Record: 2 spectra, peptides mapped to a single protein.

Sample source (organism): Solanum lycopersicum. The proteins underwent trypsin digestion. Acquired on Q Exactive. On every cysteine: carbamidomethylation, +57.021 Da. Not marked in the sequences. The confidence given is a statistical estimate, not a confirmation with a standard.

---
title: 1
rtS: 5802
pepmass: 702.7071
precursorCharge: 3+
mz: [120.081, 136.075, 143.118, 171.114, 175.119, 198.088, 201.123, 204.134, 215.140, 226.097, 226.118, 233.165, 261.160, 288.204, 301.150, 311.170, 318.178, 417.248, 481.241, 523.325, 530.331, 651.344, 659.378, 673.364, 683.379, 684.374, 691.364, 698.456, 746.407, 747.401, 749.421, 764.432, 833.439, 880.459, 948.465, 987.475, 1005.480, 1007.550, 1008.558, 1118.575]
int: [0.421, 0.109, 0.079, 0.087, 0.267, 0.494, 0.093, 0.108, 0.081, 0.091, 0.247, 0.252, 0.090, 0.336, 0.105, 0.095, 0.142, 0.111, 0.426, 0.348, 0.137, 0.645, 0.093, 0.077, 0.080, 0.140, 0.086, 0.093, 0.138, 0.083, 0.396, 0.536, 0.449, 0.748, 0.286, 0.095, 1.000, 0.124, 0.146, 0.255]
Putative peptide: FLSLTEPSLLGDSSELEIR, very strong, 99%
Fragment annotation:
- imm. F, 120.08
- LG-CO internal, 143.12
- LG internal, 171.11
- y1, 175.12
- LS internal, 201.12
- LT internal, 215.14
- a2, 233.17
- b2, 261.16
- y2, 288.20
- y3, 417.25
- y4, 530.33
- y5, 659.38
- b6-H2O, 673.36
- b6, 691.36
- y6, 746.41
- y7, 833.44
- y8, 948.47
- y9-H2O, 987.48
- y9, 1005.48
- y10, 1118.58

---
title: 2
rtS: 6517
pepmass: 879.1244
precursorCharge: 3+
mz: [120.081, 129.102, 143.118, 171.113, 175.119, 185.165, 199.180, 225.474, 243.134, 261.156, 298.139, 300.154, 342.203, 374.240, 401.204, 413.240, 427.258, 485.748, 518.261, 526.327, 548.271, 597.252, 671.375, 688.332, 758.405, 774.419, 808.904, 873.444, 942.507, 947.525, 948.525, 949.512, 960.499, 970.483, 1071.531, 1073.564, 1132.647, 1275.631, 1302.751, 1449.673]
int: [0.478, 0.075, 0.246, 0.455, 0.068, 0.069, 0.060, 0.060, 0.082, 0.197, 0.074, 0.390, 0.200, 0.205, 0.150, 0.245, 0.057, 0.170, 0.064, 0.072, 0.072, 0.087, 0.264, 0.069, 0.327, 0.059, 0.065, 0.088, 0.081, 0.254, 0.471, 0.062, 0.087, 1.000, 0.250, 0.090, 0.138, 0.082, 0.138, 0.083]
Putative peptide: AVELLFDTALISSGFTPDSPAELGGK, very strong, 99%
Fragment annotation:
- imm. F, 120.08
- y1-H2O, 129.10
- a2, 143.12
- b2, 171.11
- EL internal, 243.13
- y3, 261.16
- PAE internal, 298.14
- b3, 300.15
- VEL internal, 342.20
- y4, 374.24
- DTAL internal, 401.20
- b4, 413.24
- y10²⁺, 485.75
- b5, 526.33
- PDSPAE internal, 597.25
- y7, 671.38
- y8, 758.41
- y9, 873.44
- b9-H2O, 942.51
- b9, 960.50
- y10, 970.48
- y11, 1071.53
- y13, 1275.63
- y15, 1449.67

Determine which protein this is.
DNA-directed RNA polymerase (A0A3Q7H7Q7).